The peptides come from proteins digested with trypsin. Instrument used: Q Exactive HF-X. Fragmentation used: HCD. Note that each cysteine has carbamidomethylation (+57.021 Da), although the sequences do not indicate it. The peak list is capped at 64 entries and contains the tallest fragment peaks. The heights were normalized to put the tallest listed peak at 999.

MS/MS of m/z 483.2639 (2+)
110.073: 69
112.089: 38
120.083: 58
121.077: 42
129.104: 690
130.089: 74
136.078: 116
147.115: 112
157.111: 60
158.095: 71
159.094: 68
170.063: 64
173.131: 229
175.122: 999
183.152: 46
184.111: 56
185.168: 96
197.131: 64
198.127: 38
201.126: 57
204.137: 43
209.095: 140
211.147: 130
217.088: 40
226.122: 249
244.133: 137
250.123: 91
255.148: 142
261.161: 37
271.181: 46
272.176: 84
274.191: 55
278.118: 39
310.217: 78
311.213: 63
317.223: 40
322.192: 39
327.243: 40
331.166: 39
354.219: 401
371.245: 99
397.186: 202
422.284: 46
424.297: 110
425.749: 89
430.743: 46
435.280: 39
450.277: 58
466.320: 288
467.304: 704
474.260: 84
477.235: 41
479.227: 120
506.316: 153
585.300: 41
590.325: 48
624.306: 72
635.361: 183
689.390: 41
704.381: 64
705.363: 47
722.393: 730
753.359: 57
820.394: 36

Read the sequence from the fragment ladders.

The precursor at m/z 483.2639, charge 2+, has a neutral mass of 964.513 Da.

y ions in order from the C-terminus, measured from water plus a proton (19.018):
y1 175.122: +156.104 = R
y2 322.192: +147.070 = F
y3 435.280: +113.088 = L/I
y4 506.316: +71.036 = A
y5 635.361: +129.045 = E
y6 722.393: +87.032 = S
From the final y ion to the whole peptide (MH+): 243.13 = a gap, perhaps D + K, or R + S

b ions in order from the N-terminus, measured from a proton (1.007):
b2 244.133: +243.126 = a gap, perhaps D + K, or R + S
b3 331.166: +87.033 = S

These steps get as far as {243.126}SEALFR, leaving the gaps open. I and L are not distinguished.

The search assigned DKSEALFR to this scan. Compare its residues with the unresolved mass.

Gap 243.126 -> DK (243.122)
Total: 964.498 Da calculated, 964.513 Da from the precursor.

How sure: 0.99
Fragment assignments:
ion	m/z
y1	175.122
y6	722.393
b2-H2O	226.122
y5	635.361
y4	506.316
b2	244.133
y7++	425.749
precursor-H2O++	474.260
y1-NH3	158.095
y6-H2O	704.381
y1-H2O	157.111
imm(F)	120.083
y6-NH3	705.363
y2	322.192
b3	331.166
y3	435.280
imm(R-NH3)	112.089